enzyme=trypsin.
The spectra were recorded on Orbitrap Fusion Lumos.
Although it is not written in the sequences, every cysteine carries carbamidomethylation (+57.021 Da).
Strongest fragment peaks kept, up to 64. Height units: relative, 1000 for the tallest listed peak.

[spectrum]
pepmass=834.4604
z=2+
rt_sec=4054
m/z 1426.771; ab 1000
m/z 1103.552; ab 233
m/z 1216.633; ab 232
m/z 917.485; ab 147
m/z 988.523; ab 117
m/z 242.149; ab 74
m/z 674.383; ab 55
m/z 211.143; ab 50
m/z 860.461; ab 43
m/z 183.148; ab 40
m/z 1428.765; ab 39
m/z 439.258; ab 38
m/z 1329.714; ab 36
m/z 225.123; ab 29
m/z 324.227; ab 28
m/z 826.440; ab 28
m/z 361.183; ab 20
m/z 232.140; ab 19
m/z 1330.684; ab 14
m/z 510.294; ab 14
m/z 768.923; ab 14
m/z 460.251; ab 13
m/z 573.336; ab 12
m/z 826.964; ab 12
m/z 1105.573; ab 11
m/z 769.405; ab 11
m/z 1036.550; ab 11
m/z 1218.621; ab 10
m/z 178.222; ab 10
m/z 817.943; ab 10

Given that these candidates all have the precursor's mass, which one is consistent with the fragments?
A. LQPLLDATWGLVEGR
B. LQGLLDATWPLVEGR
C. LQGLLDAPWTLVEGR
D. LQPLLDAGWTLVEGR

Candidate D, LQPLLDAGWTLVEGR.

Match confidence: 0.99
Fragment annotation: 1426.771 y13 | 1103.552 y10 | 1216.633 y11 | 917.485 y8 | 988.523 y9 | 242.149 b2 | 674.383 y6 | 211.143 internal-PL | 860.461 y7 | 183.148 internal-PL-CO | 439.258 internal-PLLD | 1329.714 y12 | 225.123 b2-NH3 | 324.227 internal-PLL | 361.183 y3 | 232.140 y2 | 510.294 internal-PLLDA | 460.251 y4 | 573.336 y5 | 769.405 y14-NH3++